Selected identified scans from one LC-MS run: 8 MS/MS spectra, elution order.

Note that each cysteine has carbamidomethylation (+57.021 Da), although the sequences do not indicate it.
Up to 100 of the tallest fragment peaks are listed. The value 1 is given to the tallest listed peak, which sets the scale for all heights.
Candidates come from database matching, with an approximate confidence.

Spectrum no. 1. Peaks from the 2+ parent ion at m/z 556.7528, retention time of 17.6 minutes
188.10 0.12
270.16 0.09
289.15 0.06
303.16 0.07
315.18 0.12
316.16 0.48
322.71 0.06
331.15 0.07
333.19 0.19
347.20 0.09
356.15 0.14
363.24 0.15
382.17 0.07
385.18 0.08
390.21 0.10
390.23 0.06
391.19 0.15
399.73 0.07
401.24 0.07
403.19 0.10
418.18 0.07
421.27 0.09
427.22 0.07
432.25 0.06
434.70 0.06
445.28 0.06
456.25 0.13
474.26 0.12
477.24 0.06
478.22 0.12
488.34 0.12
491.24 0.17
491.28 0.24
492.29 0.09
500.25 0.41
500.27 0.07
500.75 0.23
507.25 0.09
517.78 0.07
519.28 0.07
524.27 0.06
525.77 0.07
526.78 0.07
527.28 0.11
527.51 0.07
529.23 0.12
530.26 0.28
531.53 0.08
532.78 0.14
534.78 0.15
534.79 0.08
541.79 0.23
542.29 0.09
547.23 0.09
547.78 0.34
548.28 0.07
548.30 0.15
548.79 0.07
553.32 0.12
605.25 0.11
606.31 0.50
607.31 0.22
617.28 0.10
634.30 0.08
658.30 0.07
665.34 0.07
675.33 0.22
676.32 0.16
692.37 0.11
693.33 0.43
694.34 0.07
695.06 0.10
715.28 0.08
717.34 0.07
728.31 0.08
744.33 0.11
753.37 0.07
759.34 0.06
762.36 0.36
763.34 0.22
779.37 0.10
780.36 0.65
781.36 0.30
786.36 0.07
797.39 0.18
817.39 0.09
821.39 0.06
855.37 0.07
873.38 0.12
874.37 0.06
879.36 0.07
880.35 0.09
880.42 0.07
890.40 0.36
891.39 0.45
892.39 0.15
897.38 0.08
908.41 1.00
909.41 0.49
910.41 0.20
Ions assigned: 333.19 y(2) | 507.25 y(4) | 897.38 y(7) | 363.24 b(3) | 491.28 b(4) | 606.31 b(5) | 693.33 b(6) | 780.36 b(7) | 908.41 b(8) | 315.18 y(2)-H2O | 316.16 y(2)-NH3 | 403.19 y(3)-NH3 | 605.25 y(5)-NH3 | 879.36 y(7)-H2O | 474.26 b(4)-NH3 | 675.33 b(6)-H2O | 762.36 b(7)-H2O | 890.40 b(8)-H2O | 891.39 b(8)-NH3 | 188.10 a(2) | 665.34 a(6) | 547.78 precursor-H2O^2+ | 492.29 b(4) 13C | 607.31 b(5) 13C | 694.34 b(6) 13C | 781.36 b(7) 13C | 892.39 b(8)-NH3 13C | 909.41 b(8) 13C
Best hit: SKFQDSSQW
Match probability: 0.99
Alternative assignments: none close

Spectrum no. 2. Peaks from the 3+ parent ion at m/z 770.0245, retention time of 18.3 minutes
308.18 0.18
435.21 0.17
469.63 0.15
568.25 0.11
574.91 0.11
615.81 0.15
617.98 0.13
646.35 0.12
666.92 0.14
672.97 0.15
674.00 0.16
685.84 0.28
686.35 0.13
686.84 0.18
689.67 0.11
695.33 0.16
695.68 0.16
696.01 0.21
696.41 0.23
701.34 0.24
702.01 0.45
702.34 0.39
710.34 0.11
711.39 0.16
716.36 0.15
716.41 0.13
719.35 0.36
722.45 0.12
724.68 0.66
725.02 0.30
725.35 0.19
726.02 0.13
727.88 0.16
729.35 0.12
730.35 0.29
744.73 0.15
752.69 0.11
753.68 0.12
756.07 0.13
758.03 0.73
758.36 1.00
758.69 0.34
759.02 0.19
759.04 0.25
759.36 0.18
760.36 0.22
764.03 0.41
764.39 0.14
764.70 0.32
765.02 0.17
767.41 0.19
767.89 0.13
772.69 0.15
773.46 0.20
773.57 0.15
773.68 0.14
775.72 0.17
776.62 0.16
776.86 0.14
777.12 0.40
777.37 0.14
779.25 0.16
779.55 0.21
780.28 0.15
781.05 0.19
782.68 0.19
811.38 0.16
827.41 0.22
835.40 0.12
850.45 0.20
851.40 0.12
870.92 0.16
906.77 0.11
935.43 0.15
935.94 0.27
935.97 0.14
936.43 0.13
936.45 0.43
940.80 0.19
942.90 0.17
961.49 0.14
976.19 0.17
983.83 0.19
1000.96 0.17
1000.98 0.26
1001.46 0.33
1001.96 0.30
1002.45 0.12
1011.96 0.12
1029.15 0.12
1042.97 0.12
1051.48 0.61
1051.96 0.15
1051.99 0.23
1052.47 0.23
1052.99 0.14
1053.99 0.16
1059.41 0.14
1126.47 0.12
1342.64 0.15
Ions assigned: 308.18 y(3) | 568.25 y(5) | 961.49 y(19)^2+ | 685.84 b(13)^2+ | 729.35 b(14)^2+ | 870.92 b(17)^2+ | 935.43 b(18)^2+ | 1001.46 b(19)^2+ | 1051.48 b(20)^2+ | 827.41 b(16)^2+ or b(8)-NH3 | 764.03 precursor-H2O^3+
Best hit: EEKSGKQGSPDQVSPVSEMTST
Match probability: 0.90
Alternative assignments: none close

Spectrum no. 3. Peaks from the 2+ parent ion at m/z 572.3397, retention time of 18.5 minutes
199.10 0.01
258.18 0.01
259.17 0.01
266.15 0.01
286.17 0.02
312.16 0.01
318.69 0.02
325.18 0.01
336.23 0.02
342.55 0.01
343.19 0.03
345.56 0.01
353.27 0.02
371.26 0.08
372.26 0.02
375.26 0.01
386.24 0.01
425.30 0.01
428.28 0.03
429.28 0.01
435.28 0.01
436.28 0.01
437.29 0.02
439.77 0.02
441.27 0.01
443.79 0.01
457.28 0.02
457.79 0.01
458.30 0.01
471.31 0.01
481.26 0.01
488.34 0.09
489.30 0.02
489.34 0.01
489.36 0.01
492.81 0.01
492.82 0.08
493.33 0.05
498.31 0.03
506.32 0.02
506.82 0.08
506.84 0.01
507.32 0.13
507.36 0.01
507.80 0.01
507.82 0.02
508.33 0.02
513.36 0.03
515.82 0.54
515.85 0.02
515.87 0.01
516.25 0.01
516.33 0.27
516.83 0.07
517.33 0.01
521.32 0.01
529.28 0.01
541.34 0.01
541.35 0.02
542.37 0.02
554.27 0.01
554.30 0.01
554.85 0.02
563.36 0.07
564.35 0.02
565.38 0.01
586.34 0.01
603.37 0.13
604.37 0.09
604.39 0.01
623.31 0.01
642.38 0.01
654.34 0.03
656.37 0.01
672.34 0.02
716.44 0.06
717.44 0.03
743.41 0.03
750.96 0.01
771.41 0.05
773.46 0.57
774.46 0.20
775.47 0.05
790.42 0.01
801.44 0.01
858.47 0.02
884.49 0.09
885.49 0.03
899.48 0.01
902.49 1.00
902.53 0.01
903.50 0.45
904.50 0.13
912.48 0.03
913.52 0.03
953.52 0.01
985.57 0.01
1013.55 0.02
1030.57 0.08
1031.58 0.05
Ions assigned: 488.34 y(4) | 603.37 y(5) | 716.44 y(6) | 773.46 y(7) | 902.49 y(8) | 1030.57 y(9) | 515.82 y(9)^2+ | 371.26 b(3) | 428.28 b(4) | 913.52 b(8) | 884.49 y(8)-H2O | 343.19 a(3) | 513.36 a(5) | 506.82 b(9)^2+ or y(9)-H2O^2+ | 563.36 precursor-H2O^2+ | 372.26 b(3) 13C | 429.28 b(4) 13C | 489.30 y(4) 13C | 717.44 y(6) 13C | 774.46 y(7) 13C | 1031.58 y(9) 13C
Best hit: IKEGIDRTVL
Match probability: 0.99
Alternative assignments: none close

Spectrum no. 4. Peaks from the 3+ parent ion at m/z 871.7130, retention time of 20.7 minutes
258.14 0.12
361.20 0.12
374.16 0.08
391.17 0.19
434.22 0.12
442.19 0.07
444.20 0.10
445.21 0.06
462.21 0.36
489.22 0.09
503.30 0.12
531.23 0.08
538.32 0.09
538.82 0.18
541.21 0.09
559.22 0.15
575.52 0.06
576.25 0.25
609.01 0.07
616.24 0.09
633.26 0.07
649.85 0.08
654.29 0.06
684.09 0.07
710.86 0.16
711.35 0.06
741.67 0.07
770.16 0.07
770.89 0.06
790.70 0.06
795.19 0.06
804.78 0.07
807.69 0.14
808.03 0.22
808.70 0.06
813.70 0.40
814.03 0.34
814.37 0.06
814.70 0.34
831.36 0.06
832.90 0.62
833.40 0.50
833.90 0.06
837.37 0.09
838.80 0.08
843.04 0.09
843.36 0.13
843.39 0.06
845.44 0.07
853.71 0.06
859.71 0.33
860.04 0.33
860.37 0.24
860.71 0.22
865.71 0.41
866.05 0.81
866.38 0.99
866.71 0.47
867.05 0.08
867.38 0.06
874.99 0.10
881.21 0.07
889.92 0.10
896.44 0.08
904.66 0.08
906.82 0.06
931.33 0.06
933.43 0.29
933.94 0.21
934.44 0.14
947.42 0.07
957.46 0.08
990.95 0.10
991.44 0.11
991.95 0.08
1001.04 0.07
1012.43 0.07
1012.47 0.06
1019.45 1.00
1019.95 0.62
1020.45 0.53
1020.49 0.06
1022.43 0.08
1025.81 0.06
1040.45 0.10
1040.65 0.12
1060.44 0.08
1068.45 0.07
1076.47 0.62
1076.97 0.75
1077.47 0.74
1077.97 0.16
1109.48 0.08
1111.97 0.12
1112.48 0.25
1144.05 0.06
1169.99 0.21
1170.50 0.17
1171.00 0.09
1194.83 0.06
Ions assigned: 538.32 y(10)^2+ | 710.86 y(13)^2+ | 832.90 y(15)^2+ | 889.92 y(16)^2+ | 933.43 y(17)^2+ | 991.44 y(18)^2+ | 1019.45 y(19)^2+ | 1076.97 y(20)^2+ | 1112.48 y(21)^2+ | 813.70 y(23)^3+ | 843.04 y(24)^3+ | 391.17 b(4) | 462.21 b(5) | 576.25 b(6) | 633.26 b(7) | 1170.50 b(23)^2+ | 258.14 b(3)-H2O | 444.20 b(5)-H2O | 559.22 b(6)-NH3 | 616.24 b(7)-NH3 | 931.33 b(10)-H2O | 434.22 a(5) | 866.05 precursor-H2O^3+
Best hit: SSTDANGDSNPFDDDATSGTEVRVR
Match probability: 0.90
Alternative assignments: none close

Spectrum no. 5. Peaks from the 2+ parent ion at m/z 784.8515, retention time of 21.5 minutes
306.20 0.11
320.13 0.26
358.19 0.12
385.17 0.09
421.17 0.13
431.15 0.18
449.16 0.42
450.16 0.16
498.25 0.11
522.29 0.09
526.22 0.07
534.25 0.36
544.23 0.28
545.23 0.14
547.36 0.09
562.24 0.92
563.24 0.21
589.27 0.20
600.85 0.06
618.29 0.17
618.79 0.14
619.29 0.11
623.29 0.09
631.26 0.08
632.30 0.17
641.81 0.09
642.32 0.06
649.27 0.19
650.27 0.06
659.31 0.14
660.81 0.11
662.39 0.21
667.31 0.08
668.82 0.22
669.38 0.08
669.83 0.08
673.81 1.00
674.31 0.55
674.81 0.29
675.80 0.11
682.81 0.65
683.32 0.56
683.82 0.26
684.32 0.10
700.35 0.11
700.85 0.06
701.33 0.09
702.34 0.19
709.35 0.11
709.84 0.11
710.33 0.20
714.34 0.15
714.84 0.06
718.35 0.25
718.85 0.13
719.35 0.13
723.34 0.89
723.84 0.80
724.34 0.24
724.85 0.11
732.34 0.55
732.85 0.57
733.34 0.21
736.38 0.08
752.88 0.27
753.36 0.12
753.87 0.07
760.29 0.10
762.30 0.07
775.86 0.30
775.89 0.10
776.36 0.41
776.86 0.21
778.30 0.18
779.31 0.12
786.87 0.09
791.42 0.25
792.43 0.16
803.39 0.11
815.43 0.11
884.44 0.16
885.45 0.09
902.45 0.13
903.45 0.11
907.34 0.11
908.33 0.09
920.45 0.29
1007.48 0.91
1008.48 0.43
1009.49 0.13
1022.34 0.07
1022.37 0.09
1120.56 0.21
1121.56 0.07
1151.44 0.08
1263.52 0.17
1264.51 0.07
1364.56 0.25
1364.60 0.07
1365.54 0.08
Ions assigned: 306.20 y(3) | 547.36 y(5) | 662.39 y(6) | 791.42 y(7) | 920.45 y(8) | 1007.48 y(9) | 1120.56 y(10) | 320.13 b(3) | 449.16 b(4) | 562.24 b(5) | 649.27 b(6) | 778.30 b(7) | 907.34 b(8) | 1022.37 b(9) | 1263.52 b(11) | 732.34 b(13)^2+ | 902.45 y(8)-H2O | 431.15 b(4)-H2O | 544.23 b(5)-H2O | 631.26 b(6)-H2O | 760.29 b(7)-H2O | 421.17 a(4) | 534.25 a(5) | 682.81 y(12)^2+ or b(12)^2+ | 1364.56 b(12) or y(12) | 775.86 precursor-H2O^2+ | 450.16 b(4) 13C | 563.24 b(5) 13C | 650.27 b(6) 13C | 792.43 y(7) 13C | 1008.48 y(9) 13C | 1121.56 y(10) 13C | 1264.51 b(11) 13C
Best hit: GM[Oxidation]DELSEEDKLTVS
Match probability: 0.99
Alternative assignments: none close

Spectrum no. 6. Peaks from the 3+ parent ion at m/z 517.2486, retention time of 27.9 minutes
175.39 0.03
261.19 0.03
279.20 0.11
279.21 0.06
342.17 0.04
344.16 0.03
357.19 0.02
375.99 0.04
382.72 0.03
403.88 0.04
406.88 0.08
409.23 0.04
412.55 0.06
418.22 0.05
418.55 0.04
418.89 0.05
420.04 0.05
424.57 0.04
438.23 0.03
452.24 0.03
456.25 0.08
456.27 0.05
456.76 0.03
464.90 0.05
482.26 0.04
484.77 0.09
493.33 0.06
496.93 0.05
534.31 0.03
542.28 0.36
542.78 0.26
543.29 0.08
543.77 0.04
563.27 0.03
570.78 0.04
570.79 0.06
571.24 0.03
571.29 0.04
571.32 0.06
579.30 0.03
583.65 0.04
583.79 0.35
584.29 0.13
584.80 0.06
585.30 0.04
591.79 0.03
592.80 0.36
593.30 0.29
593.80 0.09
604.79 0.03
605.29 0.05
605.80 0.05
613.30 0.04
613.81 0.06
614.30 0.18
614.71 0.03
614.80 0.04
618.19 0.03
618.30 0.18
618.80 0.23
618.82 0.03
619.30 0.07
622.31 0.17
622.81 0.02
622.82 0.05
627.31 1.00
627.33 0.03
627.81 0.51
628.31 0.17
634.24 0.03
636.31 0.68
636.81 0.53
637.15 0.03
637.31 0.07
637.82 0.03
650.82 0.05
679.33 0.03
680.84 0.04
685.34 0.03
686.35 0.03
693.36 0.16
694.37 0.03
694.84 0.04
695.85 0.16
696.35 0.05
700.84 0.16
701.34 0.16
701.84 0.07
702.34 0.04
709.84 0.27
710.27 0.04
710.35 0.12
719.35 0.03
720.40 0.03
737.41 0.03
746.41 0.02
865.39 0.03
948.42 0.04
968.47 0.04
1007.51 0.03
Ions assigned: 279.20 y(2) | 693.36 b(7) | 456.25 b(9)^2+ | 968.47 b(10) | 484.77 b(10)^2+ | 542.28 b(11)^2+ | 592.80 b(12)^2+ | 636.31 b(13)^2+ | 709.84 b(14)^2+ | 583.79 b(12)-H2O^2+ | 627.31 b(13)-H2O^2+ | 700.84 b(14)-H2O^2+ | 694.37 b(7) 13C
Best hit: HVGRAGDAFGDTSFL
Match probability: 0.99
Alternative assignments: none close

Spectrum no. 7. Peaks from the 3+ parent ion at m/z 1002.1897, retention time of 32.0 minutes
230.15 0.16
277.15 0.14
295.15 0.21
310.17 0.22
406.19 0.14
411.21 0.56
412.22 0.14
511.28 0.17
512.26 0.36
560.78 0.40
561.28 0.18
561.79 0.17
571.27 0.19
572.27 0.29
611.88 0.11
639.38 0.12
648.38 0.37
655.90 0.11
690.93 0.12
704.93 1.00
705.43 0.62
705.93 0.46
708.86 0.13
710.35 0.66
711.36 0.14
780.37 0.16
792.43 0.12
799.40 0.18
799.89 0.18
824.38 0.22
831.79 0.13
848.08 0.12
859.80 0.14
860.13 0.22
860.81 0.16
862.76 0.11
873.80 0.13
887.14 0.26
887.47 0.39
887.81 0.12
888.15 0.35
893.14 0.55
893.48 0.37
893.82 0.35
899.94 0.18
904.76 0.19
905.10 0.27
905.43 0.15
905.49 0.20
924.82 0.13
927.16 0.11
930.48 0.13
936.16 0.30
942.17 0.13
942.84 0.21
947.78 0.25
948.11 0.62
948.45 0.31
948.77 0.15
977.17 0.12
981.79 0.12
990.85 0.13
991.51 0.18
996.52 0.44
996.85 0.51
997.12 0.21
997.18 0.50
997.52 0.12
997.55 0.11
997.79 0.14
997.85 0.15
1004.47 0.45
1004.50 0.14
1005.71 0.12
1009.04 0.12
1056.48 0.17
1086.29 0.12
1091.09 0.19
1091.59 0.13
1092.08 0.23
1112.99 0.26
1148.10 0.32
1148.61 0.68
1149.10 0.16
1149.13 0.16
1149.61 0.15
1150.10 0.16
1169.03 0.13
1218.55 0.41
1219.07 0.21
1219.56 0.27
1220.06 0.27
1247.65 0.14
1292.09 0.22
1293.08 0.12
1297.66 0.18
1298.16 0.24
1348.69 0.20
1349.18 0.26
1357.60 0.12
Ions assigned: 310.17 y(2) | 411.21 y(3) | 512.26 y(4) | 710.35 y(6) | 824.38 y(7) | 948.45 y(17)^2+ | 648.38 b(13)^2+ | 704.93 b(14)^2+ | 1091.09 b(21)^2+ | 1148.61 b(22)^2+ | 1297.66 b(25)^2+ | 996.52 precursor-H2O^3+ | 412.22 y(3) 13C | 711.36 y(6) 13C
Best hit: KGVQGIIVVNTEGIPIKSTMDNPTTTQY
Match probability: 0.90
Alternative assignments: none close

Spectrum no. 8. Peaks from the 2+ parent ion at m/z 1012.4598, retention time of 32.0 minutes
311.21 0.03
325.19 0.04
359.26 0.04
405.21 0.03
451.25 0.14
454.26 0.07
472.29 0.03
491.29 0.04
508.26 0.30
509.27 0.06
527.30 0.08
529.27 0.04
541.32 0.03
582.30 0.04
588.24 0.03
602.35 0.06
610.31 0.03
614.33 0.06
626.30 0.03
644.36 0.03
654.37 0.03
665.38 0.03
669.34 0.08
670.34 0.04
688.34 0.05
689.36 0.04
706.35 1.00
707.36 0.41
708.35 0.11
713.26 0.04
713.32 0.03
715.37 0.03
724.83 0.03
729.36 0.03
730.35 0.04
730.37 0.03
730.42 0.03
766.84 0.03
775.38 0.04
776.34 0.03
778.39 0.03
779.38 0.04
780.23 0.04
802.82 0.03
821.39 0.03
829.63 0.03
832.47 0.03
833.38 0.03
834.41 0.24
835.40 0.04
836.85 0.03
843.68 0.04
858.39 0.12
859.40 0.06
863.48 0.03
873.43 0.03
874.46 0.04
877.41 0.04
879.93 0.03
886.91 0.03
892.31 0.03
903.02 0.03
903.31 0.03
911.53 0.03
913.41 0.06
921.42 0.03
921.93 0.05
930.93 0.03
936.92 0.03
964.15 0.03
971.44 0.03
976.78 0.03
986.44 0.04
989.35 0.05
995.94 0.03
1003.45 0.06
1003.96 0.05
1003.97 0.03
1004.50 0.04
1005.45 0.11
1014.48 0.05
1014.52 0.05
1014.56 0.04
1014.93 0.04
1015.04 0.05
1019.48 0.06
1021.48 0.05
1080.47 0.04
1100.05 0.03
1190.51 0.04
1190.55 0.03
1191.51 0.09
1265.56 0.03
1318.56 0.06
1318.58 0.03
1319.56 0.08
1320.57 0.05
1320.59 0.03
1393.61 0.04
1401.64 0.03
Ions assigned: 451.25 y(4) | 508.26 y(5) | 706.35 y(7) | 834.41 y(8) | 1019.48 y(10) | 527.30 b(6) | 614.33 b(7) | 729.36 b(8) | 858.39 b(9) | 1005.45 b(10) | 1190.51 b(12) | 1318.56 b(13) | 688.34 y(7)-H2O | 1393.61 y(13)-NH3 | 311.21 b(4)-H2O | 707.36 y(7) 13C | 835.40 y(8) 13C | 859.40 b(9) 13C
Best hit: ASLGPTSDEFGQQPTGPTSF
Match probability: 0.90
Alternative assignments: none close

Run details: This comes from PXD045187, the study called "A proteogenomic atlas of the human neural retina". The sample under study is from Homo sapiens. Conditions of this sample: material: neural retina; clinical group: healthy (no visual impairment). The peptides result from digestion with chymotrypsin. Source instrument: timsTOF Pro 2. Fragment tolerance: 0.5 m/z.